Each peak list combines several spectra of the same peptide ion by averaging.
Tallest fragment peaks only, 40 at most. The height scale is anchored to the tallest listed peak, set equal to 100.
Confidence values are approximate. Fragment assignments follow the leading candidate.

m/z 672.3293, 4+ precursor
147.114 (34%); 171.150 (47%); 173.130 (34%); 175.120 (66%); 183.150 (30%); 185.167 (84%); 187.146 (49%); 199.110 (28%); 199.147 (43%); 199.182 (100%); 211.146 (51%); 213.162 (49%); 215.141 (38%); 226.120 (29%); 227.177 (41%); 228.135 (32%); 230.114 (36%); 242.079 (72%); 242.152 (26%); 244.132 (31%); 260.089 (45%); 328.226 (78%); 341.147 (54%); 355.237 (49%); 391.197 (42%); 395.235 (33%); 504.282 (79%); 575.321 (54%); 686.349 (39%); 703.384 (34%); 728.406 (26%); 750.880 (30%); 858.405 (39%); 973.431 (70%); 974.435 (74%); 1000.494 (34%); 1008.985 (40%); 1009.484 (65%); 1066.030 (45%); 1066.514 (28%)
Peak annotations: 175.12 = y1 +R, 391.20 = y3 +SE, 504.28 = y4 +L, 575.32 = y5 +A, 703.38 = y6 +Q, 1008.99 = y18^2, 260.09 = b3 +DGS, 244.13 = y4-17^2, 686.35 = y6-17, 242.08 = b3-18, 341.15 = b4-18, 1009.48 = y18^2 13C
Likeliest peptide: DGSVVVLGYTDRIGSDAYN[Deamidated]QALSER
Confidence: 90%
Could also be: none close
Chemical formula: C114H180N32O43; Intensity explained: 33%

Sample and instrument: Sample species: Escherichia coli. Ions fragmented via HCD.